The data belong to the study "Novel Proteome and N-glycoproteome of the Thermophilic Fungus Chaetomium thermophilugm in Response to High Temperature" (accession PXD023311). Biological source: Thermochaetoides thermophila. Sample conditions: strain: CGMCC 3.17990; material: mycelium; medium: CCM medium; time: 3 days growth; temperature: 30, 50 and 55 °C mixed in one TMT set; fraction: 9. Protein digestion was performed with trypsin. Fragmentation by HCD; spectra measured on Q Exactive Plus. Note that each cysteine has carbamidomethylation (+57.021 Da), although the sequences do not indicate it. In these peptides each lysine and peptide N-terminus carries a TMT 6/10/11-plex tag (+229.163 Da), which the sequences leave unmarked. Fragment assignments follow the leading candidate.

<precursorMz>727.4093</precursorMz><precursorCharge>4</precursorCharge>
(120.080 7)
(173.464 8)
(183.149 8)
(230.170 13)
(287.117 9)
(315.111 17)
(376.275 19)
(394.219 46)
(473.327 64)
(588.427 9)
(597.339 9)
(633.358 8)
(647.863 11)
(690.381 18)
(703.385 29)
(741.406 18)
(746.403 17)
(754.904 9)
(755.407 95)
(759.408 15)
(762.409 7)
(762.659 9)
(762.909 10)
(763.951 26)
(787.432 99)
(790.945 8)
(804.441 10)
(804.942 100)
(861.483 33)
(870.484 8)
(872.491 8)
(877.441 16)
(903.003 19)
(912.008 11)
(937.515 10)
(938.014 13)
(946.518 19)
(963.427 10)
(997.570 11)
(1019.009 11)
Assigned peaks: y1+ +K at 376.275, y2+ +P at 473.327, y3+ +C at 633.358, y4+ +G at 690.381, y5+ +P at 787.432, y5++ at 394.219, y7+ +PI at 997.570, b6++ at 597.339, b7++ +T at 647.863, b9++ +SQ at 755.407, b10++ +V at 804.942, b11++ +I at 861.483, b12++ +T at 912.008, b9-H2O++ at 746.403, b12-H2O++ at 903.003, b13-H2O++ at 946.518, internal-PGC at 315.111, imm(F) at 120.080, cleaved tag at 230.170
Best candidate: GKWESFTSQVITSPIPGCPK
Est. probability: 90%
Could also be: none in contention
Modified residues: only the fixed ones
Monoisotopic mass: 2905.5980 Da
Mass error: +3.5 ppm
Bonds covered: 12 of 19
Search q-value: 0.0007
From protein: Gylcosyl hydrolase 115 C-terminal domain-containing protein (CTHT_0018210, G0S2R7)
Order not shown by the fragments: G1-F6, S8-Q9, P14-I15